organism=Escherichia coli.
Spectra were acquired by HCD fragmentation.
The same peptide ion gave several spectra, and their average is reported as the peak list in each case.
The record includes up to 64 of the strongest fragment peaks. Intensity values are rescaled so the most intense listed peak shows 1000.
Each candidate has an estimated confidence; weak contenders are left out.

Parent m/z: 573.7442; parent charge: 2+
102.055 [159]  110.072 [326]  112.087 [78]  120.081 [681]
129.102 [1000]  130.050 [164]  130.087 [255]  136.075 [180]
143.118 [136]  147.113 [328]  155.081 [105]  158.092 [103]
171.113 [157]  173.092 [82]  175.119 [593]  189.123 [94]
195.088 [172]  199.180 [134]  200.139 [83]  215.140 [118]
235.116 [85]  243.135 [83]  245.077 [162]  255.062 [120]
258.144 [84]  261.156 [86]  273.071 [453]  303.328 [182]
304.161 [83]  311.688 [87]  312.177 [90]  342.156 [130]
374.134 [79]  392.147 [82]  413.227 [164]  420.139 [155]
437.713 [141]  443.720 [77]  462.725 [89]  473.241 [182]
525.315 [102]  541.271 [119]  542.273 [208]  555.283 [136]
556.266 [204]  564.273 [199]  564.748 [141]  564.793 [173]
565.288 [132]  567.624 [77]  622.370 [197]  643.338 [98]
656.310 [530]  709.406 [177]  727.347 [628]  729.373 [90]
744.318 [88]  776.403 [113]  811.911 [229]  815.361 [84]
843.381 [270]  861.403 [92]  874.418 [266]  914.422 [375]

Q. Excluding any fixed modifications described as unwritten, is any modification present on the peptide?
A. Yes, modified as follows: acetylation on the N-terminus.

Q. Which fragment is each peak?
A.
102.06: imm(E)
110.07: imm(H)
112.09: imm(R-NH3)
120.08: imm(F)
130.05: a1
158.09: y1-NH3
175.12: y1
245.08: a2
255.06: b2-H2O
273.07: b2
312.18: y2
392.15: a3
413.23: y3
420.14: b3
437.71: y7^2
542.27: y4
564.75: precursor-H2O^2
656.31: y5
727.35: y6
874.42: y7

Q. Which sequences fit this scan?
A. [Acetyl]-DDFANETHR
Certainty: 0.99
Lower-ranked matches: -

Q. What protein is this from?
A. Bifunctional protein PutA (putA, P09546), residues 759 to 767.

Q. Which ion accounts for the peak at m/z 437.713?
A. Assignment for m/z 437.713: y7^2, i.e. the last 7 residues (FANETHR), charge 2+.

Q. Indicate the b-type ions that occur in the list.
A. b2 and b3.

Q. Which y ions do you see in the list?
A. y1, y2, y3, y4, y5, y6 and y7.